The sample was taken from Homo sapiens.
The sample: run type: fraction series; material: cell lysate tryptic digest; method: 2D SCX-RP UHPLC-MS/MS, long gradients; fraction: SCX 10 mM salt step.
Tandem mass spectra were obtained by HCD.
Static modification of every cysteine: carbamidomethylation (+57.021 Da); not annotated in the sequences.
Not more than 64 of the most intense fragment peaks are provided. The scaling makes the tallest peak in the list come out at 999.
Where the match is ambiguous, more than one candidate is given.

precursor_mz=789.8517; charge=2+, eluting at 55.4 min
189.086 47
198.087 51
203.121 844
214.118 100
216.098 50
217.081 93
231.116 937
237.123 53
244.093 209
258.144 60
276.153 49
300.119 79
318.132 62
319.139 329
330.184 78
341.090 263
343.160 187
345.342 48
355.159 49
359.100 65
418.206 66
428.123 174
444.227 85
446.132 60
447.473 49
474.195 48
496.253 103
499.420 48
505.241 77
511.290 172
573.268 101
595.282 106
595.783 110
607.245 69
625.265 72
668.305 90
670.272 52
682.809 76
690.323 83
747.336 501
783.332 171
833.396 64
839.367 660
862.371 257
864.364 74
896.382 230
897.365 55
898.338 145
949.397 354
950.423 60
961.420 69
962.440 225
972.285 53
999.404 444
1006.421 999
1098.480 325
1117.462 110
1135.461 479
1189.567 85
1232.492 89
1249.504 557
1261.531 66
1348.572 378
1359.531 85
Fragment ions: 1006.421 is y10; 231.116 is b2; 203.121 is a2; 1249.504 is y12; 747.336 is y7; 1135.461 is y11; 1348.572 is y13; 949.397 is y9; 319.139 is y2; 862.371 is y8; 244.093 is NE internal; 343.160 is VNE internal; 1117.462 is y11-H2O; 573.268 is b5; 214.118 is VN internal; 444.227 is b4; 690.323 is y6; 330.184 is b3; 505.241 is y4; 418.206 is y3; 198.087 is QS-H2O internal; 216.098 is QS internal
Peptide call: MVVNEGSDGGQSVYH, very strong, 99%
Chemical formula: C65H99N19O25S
Precursor error: +6.9 ppm
Intensity explained: 58%
Bonds covered: 11 of 14
Protein's organism: Homo sapiens
Precursor neutral mass: 1577.689 Da